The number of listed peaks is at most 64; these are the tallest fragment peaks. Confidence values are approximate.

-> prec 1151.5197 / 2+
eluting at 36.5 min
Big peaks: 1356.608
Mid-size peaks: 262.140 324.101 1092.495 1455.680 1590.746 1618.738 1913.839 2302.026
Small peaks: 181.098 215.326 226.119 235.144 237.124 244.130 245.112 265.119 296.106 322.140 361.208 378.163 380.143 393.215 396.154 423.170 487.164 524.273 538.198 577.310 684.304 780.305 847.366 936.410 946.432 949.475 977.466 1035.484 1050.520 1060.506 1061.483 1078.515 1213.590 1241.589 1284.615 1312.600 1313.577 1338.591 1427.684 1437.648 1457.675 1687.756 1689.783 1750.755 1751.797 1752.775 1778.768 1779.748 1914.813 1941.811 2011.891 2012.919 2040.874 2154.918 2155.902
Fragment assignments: 262.140 -> y2 +DK, 361.208 -> y3 +V, 524.273 -> y4 +Y, 684.304 -> y5 +C(cam), 847.366 -> y6 +Y, 946.432 -> y7 +V, 265.119 -> b2 +TY, 322.140 -> b3 +G, 577.310 -> b5 +VR, 977.466 -> b9, 1078.515 -> b10 +T, 1241.589 -> b11 +Y, 1356.608 -> b12 +D, 1455.680 -> b13 +V, 1618.738 -> b14 +Y, 1778.768 -> b15 +C(cam), 244.130 -> y2-H2O, 245.112 -> y2-NH3, 1092.495 -> y18-NH3²⁺, 1060.506 -> b10-H2O, 1061.483 -> b10-NH3, 1338.591 -> b12-H2O, 237.124 -> a2, 949.475 -> a9, 1050.520 -> a10, 1213.590 -> a11, 1427.684 -> a13, 1590.746 -> a14, 2302.026 -> parent, 296.106 -> int. YC(cam)-CO, 324.101 -> int. YC(cam), 378.163 -> int. YDV, 380.143 -> int. TYD, 423.170 -> int. VYC(cam), 487.164 -> int. YC(cam)Y, 538.198 -> int. DVYC(cam)
Candidate: TYGVRPSSETYDVYC(cam)YVDK
Match probability: 99%
Precursor mass error: -0.5 ppm
From protein: Aggrecan core protein (Acan, Q61282)
Organism: Mus musculus
Neutral mass: 2301.025 Da
Residues the ladder does not order: T1-Y2, V4-R5, P6-E9, D18-K19

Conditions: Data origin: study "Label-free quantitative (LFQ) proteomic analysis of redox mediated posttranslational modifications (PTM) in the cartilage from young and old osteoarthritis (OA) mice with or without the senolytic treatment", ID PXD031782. Species of origin: Mus musculus. Sample details: strain: C57BL/6; material: knee joint cartilage; health: osteoarthritis (anterior cruciate ligament transection). Peptides were generated by digestion with trypsin. Instrument of acquisition: Q Exactive HF.